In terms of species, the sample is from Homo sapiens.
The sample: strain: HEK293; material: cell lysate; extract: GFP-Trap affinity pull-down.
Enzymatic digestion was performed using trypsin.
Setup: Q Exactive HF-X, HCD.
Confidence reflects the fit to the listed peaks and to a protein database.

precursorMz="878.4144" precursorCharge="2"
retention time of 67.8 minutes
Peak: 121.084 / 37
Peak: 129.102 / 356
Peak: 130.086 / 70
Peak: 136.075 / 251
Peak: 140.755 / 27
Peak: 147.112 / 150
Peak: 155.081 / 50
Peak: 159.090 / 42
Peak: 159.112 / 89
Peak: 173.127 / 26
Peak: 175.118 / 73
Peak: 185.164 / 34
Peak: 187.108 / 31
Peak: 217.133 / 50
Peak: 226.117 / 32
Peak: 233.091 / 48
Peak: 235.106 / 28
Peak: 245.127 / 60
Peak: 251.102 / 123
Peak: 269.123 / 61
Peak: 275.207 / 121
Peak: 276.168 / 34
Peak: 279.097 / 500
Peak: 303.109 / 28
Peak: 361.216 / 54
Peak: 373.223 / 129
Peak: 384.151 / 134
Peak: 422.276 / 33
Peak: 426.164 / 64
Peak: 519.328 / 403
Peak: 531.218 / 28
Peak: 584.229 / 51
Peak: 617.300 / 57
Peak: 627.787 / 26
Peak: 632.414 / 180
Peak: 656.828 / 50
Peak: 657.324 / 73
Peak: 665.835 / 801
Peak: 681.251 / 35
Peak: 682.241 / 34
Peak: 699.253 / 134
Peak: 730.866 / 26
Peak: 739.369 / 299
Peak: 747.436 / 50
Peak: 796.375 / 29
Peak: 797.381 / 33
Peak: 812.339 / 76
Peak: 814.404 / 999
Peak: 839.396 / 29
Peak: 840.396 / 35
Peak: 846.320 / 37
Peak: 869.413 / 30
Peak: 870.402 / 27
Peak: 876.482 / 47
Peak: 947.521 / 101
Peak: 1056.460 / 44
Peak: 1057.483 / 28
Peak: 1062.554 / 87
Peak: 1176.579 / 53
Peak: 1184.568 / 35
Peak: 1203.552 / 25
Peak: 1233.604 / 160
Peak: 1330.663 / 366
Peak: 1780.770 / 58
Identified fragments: y1 (147.112) | y2 (275.207) | y3 (422.276) | y4 (519.328) | y5 (632.414) | y6 (747.436) | y7 (876.482) | y8 (947.521) | y9 (1062.554) | y10 (1176.579) | y11 (1233.604) | y11++ (617.300) | y12 (1330.663) | y12++ (665.835) | y13++ (739.369) | b2 (279.097) | b3 (426.164) | y1-H2O (129.102) | y1-NH3 (130.086) | y12-H2O++ (656.828) | y12-NH3++ (657.324) | a2 (251.102) | prec-H2O++ (869.413) | internal PG (155.081) | internal FP-CO (217.133) | internal FP (245.127) | internal PGN (269.123) | internal FK (276.168) | internal PFK (373.223) | internal PGND (384.151) | internal PGNDAE (584.229) | imm. Y (136.075)
Peptide: YDFPGNDAEDLPFKK (very high, 99%)
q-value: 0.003
Source protein: Crk-like protein (CRKL, P46109)
Residues: 132-146
Termini: one end was not made by the enzyme